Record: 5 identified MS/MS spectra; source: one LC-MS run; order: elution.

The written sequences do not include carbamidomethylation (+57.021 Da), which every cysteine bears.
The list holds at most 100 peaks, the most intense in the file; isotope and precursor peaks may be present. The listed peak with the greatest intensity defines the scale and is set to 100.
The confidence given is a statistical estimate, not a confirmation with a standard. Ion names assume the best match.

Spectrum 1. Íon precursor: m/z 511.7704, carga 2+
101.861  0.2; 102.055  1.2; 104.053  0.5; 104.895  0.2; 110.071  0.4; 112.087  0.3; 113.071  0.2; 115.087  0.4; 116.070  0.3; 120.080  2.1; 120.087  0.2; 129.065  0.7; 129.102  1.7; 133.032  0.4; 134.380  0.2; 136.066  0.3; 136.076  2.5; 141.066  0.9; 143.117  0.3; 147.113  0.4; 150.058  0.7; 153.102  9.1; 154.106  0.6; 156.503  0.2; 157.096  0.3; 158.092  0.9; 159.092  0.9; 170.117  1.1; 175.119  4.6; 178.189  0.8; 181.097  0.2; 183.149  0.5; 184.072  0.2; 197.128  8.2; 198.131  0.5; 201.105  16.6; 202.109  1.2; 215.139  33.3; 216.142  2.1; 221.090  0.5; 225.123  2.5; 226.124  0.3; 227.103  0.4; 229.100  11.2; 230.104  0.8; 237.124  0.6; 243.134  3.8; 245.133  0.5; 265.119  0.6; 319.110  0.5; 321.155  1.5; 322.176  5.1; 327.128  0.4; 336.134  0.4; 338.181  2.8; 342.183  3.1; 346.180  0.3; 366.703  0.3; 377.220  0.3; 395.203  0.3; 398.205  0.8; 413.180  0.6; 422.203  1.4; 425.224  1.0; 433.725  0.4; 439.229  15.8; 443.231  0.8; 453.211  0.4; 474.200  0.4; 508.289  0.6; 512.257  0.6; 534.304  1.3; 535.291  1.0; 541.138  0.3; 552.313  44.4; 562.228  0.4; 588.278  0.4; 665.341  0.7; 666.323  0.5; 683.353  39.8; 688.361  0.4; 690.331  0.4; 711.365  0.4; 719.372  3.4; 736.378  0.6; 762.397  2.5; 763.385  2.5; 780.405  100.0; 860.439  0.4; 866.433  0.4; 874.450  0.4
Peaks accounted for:
ion	m/z
a1	102.055
imm M	104.053
imm R-NH3	112.087
imm Y	136.076
y1-NH3	158.092
y1	175.119
int(PM-CO)	201.105
int(PM-CO) isotope	202.109
a2	215.139
a2 isotope	216.142
b2-H2O	225.123
b2-H2O isotope	226.124
int(PM)	229.100
int(PM) isotope	230.104
int(TY-CO)	237.124
b2	243.134
int(ML)	245.133
int(TY)	265.119
y2-NH3	321.155
b3-H2O	322.176
y2	338.181
y5^2+	342.183
int(MLT)	346.180
y3-NH3	422.203
y3	439.229
int(PMLT)	443.231
b4-H2O	453.211
y4-H2O	534.304
y4-NH3	535.291
y4	552.313
y5-H2O	665.341
y5-NH3	666.323
y5	683.353
y6-H2O	762.397
y6-NH3	763.385
y6	780.405
Top hit: ELPMLTYR
How sure: 99%
Competing matches: none
PTMs: none

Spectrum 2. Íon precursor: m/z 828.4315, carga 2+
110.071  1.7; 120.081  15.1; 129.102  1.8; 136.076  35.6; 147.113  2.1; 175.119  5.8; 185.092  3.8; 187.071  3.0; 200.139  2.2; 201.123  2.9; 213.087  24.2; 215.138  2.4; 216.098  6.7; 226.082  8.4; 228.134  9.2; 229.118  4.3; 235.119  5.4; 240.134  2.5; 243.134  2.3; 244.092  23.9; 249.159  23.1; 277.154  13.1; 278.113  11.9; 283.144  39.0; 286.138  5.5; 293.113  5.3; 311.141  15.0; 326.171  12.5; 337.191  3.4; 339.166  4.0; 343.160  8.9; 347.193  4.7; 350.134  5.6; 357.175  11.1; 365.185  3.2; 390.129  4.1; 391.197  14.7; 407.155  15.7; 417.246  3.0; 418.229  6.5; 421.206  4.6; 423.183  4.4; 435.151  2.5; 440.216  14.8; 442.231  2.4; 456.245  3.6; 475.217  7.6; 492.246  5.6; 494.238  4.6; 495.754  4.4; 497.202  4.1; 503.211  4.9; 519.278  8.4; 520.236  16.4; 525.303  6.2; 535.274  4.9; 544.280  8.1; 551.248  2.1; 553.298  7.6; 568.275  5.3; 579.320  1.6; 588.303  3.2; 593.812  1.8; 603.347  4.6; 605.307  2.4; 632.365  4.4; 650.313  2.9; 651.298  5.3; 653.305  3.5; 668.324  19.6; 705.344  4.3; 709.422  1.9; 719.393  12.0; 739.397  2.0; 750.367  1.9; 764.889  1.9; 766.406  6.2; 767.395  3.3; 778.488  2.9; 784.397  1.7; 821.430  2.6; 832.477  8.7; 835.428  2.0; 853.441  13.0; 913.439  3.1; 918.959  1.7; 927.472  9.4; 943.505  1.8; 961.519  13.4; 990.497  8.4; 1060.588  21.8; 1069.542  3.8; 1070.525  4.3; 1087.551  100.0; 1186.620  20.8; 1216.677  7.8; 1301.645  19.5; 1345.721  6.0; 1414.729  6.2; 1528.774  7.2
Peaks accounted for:
ion	m/z
imm F	120.081
y1-H2O	129.102
imm Y	136.076
y1	147.113
a2	283.144
int(EGV)	286.138
b2	311.141
y3	347.193
int(YEG)	350.134
y4	418.229
b4	497.202
y5	519.278
y6	632.365
y7	719.393
y8	832.477
y9-H2O	943.505
y9	961.519
y10	1060.588
y12	1216.677
y13	1345.721
Top hit: FYEGVVELSLTAAEK
How sure: 99%
Competing matches: none
PTMs: none

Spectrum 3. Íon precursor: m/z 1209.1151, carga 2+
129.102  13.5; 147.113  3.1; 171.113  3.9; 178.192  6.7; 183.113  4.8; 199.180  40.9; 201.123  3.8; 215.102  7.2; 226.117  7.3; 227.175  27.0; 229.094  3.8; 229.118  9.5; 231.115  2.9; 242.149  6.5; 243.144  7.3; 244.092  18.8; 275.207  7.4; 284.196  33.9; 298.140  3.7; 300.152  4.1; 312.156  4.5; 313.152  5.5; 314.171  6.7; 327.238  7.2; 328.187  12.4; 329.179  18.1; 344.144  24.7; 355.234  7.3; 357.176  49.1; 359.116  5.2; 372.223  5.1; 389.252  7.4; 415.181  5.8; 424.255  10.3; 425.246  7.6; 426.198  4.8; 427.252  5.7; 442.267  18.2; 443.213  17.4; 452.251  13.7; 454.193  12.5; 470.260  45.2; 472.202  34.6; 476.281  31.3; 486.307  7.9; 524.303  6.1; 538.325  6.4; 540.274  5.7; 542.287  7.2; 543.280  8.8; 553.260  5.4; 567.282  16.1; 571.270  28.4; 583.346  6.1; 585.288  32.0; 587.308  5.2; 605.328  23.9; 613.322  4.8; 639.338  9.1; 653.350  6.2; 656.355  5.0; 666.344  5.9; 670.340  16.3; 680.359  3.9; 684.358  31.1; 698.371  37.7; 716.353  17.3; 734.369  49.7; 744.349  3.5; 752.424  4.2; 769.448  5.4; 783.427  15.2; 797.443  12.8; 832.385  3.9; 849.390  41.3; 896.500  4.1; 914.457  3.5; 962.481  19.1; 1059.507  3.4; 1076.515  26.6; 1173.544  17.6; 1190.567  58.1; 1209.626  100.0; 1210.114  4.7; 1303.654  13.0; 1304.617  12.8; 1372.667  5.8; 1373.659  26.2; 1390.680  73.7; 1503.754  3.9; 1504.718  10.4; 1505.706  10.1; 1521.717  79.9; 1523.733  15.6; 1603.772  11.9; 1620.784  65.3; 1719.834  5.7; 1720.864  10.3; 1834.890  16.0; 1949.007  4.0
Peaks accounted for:
ion	m/z
y1-H2O	129.102
y1	147.113
int(LG)	171.113
int(SL-H2O)	183.113
a2	199.180
int(SL)	201.123
int(DV)	215.102
b2	227.175
int(NN)	229.094
int(DL)	229.118
int(VM)	231.115
int(LGA)	242.149
int(NK)	243.144
int(GAD)	244.092
y2	275.207
b3	284.196
int(DVV)	314.171
a4	327.238
int(LDV)	328.187
int(DLD)	344.144
b4	355.234
int(LGAD)	357.176
y3-NH3	372.223
y3	389.252
int(ADLD)	415.181
int(LDVV)	427.252
a5	442.267
int(DLDV)	443.213
b5-H2O	452.251
b5	470.260
int(NLDE)	472.202
y4	476.281
b6	583.346
y5-H2O	587.308
y5	605.328
b7-H2O	680.359
b7	698.371
y6-H2O	716.353
y6	734.369
a8	769.448
b8	797.443
y7	849.390
b9	896.500
y8	962.481
y9-NH3	1059.507
y9	1076.515
y10-NH3	1173.544
y10	1190.567
y11	1303.654
y12-H2O	1372.667
y12-NH3	1373.659
y12	1390.680
y13-NH3	1504.718
y13	1521.717
y14-NH3	1603.772
y14	1620.784
y15	1719.834
y16	1834.890
Top hit: ILGADLDVVMSLNNLDEESNKK
How sure: 99%
Competing matches: none
PTMs: none

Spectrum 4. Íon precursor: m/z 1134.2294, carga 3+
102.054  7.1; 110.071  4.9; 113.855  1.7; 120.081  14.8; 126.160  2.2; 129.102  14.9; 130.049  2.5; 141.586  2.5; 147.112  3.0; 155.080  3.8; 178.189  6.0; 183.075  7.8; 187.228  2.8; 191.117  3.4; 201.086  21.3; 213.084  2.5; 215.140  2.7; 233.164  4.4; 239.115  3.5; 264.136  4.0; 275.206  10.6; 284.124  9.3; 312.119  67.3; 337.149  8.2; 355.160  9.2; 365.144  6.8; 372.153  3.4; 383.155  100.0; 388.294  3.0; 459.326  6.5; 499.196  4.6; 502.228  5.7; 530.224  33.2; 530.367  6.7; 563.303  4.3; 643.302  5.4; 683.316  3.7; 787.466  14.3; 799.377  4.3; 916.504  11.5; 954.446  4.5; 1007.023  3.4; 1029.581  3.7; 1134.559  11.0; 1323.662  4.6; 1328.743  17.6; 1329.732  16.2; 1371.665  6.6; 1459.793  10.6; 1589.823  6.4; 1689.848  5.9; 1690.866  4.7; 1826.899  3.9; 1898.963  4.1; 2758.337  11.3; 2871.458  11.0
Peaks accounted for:
ion	m/z
imm E	102.054
imm H	110.071
imm F	120.081
y1-H2O	129.102
y1	147.112
a2	155.080
b2	183.075
int(AE)	201.086
int(TL)	215.140
int(HT)	239.115
y2	275.206
a3	284.124
b3	312.119
a4	355.160
b4-H2O	365.144
int(NQE)	372.153
b4	383.155
y3	388.294
y4	459.326
int(HTEM)	499.196
a5	502.228
b5	530.224
y5	530.367
b6	643.302
y8	787.466
y9	916.504
y10	1029.581
y13	1328.743
b25^2+	1371.665
y14	1459.793
y16	1689.848
y16 isotope	1690.866
y17	1826.899
y25	2758.337
y26	2871.458
Top hit: (-17.03)-QAEAFLNNQEYVLAHTEMPTTLEGAEAAIKK
How sure: 99%
Competing matches: none
PTMs: cyclisation to pyroglutamate on the N-terminus

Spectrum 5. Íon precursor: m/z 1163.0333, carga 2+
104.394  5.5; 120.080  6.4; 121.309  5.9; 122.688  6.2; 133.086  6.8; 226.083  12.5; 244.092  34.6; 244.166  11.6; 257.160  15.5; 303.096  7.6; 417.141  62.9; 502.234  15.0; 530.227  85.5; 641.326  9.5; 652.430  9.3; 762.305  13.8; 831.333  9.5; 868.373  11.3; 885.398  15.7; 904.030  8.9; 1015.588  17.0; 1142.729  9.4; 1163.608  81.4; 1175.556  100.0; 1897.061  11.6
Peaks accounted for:
ion	m/z
imm F	120.080
int(EN-H2O)	226.083
int(EN)	244.092
b2	303.096
b3	417.141
a4	502.234
b4	530.227
int(PPLFAD)	641.326
b6	762.305
b7-H2O	831.333
y8	868.373
y11	1175.556
Top hit: (+42.01)-MENLMTSSTLPPLFADEDGSK
How sure: 90%
Competing matches: none
PTMs: acetylation on the N-terminus

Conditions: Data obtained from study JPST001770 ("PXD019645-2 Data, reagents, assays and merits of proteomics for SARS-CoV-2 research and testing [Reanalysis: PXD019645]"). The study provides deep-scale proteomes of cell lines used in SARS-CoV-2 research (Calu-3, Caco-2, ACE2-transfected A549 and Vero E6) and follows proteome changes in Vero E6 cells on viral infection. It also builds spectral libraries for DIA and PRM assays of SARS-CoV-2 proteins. Proteolysis was carried out with trypsin. MS used: Orbitrap Fusion Lumos.